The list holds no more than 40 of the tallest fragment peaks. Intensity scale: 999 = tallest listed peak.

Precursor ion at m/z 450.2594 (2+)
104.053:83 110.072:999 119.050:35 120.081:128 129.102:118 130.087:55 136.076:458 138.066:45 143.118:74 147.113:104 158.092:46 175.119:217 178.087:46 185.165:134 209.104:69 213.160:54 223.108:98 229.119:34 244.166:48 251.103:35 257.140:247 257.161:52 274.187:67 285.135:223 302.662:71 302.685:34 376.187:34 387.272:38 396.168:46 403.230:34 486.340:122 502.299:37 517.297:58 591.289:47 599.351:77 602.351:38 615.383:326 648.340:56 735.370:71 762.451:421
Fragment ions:
| m/z | ion |
|---|---|
| 175.119 | y1 +R |
| 274.187 | y2 +V |
| 387.272 | y3 +I |
| 486.340 | y4 +V |
| 615.383 | y5 +E |
| 762.451 | y6 +F |
| 285.135 | b2 +HF |
| 158.092 | y1-NH3 |
| 257.161 | y2-NH3 |
| 396.168 | b3-H2O |
| 257.140 | a2 |
| 185.165 | internal VI-CO |
| 213.160 | internal VI |
| 229.119 | internal EV |
| 376.187 | internal FEV |
| 110.072 | imm(H) |
| 120.081 | imm(F) |
Call: HFEVIVR [99%]
Modified residues: none; Elemental formula: C42H66N12O10; Error: +2.0 ppm; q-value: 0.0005; Measured neutral mass: 898.504 Da; Stretches of unproven order: none

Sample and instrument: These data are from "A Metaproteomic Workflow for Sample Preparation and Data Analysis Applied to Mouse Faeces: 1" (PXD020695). Conditions of this sample: organism: mouse gut metagenome; material: faeces. Protein digestion was performed with trypsin. Acquired on Q Exactive HF with HCD.